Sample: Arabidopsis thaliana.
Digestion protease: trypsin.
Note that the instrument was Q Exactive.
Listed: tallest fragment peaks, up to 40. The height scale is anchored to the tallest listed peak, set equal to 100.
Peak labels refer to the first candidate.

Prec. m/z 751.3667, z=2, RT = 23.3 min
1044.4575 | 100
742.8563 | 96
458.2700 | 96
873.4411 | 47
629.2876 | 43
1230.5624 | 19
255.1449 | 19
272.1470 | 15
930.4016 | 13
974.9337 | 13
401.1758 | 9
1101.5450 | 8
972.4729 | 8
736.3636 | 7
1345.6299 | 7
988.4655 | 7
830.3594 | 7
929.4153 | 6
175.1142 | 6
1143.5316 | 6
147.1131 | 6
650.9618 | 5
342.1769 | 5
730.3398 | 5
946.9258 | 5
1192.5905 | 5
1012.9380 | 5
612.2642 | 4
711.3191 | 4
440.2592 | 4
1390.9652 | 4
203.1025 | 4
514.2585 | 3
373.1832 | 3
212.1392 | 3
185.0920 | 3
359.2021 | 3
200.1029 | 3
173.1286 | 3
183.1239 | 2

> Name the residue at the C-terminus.
R = arginine.

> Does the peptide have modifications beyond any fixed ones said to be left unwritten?
No reportable modification.

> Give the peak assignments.
359.2021	y3+ +SPR
458.2700	y4+ +V
873.4411	y8+
988.4655	y9+ +D
1101.5450	y10+ +L
1345.6299	y12+ +DE
401.1758	b3+ +RDE
514.2585	b4+ +L
629.2876	b5+ +D
830.3594	b7+ +SN
929.4153	b8+ +V
1044.4575	b9+ +D
1143.5316	b10+ +V
1230.5624	b11+ +S
255.1449	y2-NH3+
342.1769	y3-NH3+
440.2592	y4-H2O+
612.2642	b5-NH3+
373.1832	a3+
742.8563	precursor-NH3++
185.0920	internal SP

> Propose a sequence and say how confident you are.
1) RDELDSNVDVSPR (0.99)